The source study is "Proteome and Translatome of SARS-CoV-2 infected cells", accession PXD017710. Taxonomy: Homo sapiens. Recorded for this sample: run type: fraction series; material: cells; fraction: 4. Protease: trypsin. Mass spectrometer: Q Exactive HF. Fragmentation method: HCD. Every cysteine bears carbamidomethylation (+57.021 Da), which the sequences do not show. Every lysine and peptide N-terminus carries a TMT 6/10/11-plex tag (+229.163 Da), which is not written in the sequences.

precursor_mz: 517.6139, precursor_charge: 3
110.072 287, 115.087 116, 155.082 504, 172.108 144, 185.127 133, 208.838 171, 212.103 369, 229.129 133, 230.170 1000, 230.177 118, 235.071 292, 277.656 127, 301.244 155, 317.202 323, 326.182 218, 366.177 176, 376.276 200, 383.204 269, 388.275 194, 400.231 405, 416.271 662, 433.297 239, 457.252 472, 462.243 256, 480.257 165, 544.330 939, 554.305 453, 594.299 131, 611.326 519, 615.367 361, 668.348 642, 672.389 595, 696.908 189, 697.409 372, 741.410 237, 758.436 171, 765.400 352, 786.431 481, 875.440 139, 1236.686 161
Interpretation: SVQAGNPGGPGPGGR(+14.02)
Reliability: probable, 90%
Runners-up: none
Modified residues: methylation on R15
Elemental formula: C62[13C]4H108N21[15N]O21
Calculated monoisotopic mass: 1549.8164 Da
Precursor error: +2.2 ppm
Bonds covered: 11 of 14
Protein's organism: Homo sapiens
Observed mass: 1549.820 Da
Peak assignments:
230.170,cleaved tag
544.330,b3
416.271,b2
668.348,y8
672.389,b5
611.326,y7
155.082,internal PG
786.431,b6
457.252,y5
554.305,y6
400.231,y4
212.103,internal NP
615.367,b4
765.400,y9
317.202,b1
383.204,y9++
388.275,a2
366.177,internal PGGPG
758.436,a6
172.108,y1-NH3
229.129,y5++
594.299,y7-NH3
277.656,y6++